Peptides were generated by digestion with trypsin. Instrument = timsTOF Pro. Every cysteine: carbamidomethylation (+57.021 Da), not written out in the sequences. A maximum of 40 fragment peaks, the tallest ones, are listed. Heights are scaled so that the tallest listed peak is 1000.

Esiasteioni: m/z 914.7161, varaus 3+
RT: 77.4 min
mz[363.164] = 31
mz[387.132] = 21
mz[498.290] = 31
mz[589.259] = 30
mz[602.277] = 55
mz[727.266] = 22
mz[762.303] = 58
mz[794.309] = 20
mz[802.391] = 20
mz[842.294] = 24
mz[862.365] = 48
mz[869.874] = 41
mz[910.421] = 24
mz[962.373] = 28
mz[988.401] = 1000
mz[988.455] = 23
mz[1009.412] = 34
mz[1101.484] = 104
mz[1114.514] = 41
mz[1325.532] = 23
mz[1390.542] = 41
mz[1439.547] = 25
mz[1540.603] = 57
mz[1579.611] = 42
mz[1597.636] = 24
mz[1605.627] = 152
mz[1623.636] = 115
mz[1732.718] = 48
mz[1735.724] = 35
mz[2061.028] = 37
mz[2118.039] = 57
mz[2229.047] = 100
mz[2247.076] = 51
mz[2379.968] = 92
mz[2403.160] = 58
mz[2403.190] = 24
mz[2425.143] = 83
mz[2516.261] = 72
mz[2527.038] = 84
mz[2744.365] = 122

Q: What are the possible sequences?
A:
* SQFPESWM[Oxidation]WEDTTLPECPDQDK - 99%

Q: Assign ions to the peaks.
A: b3 (363.164) | internal PEC (387.132) | b5 (589.259) | y5 (602.277) | internal PECPDQ (727.266) | y6 (762.303) | b7 (862.365) | y8 (988.401) | b8 (1009.412) | y9 (1101.484) | b11 (1439.547) | b12 (1540.603) | b13-H2O (1623.636) | y19 (2379.968) | y20 (2527.038)

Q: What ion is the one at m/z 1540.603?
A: m/z 1540.603 is b12: the first 12 residues (SQFPESWMWEDT), charge 1+.

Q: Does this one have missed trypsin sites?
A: No, none.

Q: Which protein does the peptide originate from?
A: Complement C3 (LOC106595495, A0A1S3QRL5, Salmo salar), residues 766 to 787 (not unique: other genes encoding it, 2).

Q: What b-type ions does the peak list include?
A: b3, b5, b7, b8, b11 and b12.